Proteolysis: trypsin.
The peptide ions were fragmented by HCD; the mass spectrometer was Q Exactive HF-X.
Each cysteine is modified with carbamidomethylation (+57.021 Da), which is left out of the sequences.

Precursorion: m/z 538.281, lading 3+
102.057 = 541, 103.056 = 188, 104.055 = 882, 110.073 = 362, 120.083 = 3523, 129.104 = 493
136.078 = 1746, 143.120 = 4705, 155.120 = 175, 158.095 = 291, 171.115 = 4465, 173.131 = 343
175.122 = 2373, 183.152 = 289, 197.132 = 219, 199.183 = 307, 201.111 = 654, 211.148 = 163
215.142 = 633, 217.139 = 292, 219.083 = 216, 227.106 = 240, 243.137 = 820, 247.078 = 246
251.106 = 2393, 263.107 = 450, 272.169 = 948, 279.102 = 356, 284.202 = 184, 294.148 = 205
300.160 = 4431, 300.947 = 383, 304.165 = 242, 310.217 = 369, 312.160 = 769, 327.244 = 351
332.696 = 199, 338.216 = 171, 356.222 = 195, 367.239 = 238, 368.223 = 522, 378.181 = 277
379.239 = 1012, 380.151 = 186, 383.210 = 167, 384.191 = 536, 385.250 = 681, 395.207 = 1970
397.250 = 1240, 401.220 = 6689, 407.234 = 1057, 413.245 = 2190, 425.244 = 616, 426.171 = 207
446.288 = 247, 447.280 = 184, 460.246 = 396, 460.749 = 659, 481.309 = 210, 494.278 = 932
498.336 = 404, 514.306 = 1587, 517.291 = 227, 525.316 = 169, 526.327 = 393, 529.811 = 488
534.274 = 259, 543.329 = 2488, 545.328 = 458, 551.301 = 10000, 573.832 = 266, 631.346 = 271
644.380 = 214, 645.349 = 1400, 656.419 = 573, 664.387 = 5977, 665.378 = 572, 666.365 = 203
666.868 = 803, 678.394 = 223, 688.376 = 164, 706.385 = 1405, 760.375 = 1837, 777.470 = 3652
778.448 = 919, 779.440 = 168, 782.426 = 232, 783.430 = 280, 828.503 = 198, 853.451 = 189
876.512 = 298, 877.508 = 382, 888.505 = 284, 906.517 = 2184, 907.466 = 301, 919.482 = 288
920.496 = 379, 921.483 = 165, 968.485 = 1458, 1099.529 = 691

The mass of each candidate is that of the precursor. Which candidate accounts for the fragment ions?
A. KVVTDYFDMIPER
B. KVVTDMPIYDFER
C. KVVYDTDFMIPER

It's A: KVVTDYFDMIPER. Matched b and y ion counts: 12 for A, 3 for B and 10 for C.

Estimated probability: 99%
Peak annotations:
- imm. E, 102.057
- imm. M, 104.055
- imm. F, 120.083
- imm. Y, 136.078
- b3-H2O²⁺, 155.120
- y1-NH3, 158.095
- y1, 175.122
- y3²⁺, 201.111
- b2-NH3, 211.148
- y2, 304.165
- b3-NH3, 310.217
- b3, 327.244
- int(TDY), 380.151
- y3-H2O, 383.210
- y3-NH3, 384.191
- y3, 401.220
- int(DYF), 426.171
- y4, 514.306
- b5-H2O, 525.316
- y5, 645.349
- a6, 678.394
- b6-H2O, 688.376
- b6, 706.385
- y6, 760.375
- b7, 853.451
- b8, 968.485
- b9, 1099.529
Another precursor seems to contribute: GLELIGVGYR [z=2] - b2 171.115, b3 300.160, y3 395.207, b4 413.245, y4 494.278, b5 526.327, y5 551.301, y6 664.387, y7 777.470, y8 906.517